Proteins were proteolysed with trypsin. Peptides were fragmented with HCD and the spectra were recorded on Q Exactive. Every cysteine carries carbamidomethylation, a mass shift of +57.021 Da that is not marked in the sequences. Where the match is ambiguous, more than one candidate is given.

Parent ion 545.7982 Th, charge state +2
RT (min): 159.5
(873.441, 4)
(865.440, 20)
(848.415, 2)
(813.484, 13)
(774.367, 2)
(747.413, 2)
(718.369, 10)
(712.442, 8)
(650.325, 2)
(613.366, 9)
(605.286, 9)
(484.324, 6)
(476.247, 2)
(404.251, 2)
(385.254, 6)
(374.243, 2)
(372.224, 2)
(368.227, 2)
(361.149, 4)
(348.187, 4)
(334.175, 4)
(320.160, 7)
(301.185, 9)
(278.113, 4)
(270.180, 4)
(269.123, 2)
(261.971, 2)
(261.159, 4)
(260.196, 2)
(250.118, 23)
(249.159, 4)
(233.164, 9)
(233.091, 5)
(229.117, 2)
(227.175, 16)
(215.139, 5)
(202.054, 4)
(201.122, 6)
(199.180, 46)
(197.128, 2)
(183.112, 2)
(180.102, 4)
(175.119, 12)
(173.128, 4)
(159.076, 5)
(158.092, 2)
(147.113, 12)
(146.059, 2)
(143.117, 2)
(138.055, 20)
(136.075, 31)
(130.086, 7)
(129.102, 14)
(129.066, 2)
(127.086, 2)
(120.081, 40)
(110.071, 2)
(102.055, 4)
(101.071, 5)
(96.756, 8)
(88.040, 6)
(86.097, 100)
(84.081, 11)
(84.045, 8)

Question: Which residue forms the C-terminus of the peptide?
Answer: R = arginine.

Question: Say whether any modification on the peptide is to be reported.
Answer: The answer is no.

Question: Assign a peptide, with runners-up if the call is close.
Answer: NYTVEVPLR
Confidence: confident

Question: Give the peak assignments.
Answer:
  86.10 immonium L/I
  136.08 immonium Y
  250.12 a(2)
  813.48 y(7)
  175.12 y(1)
  613.37 y(5)
  712.44 y(6)
  84.05 immonium E-H2O
  484.32 y(4)
  385.25 y(3)
  278.11 b(2)
  102.06 immonium E
  361.15 b(3)-H2O
  368.23 y(3)-NH3
  158.09 y(1)-NH3

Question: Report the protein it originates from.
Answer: Cytoplasmic FMR1-interacting protein (TRIADDRAFT_31791, B3S9J3, Trichoplax adhaerens), residues 536 to 544.

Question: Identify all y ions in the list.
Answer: y1, y3, y4, y5, y6 and y7.

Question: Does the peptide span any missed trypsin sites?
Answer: There are none.

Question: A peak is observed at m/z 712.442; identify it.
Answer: Ion: y(6). m/z: 712.442. Corresponds to the last 6 residues (VEVPLR), charge 1+.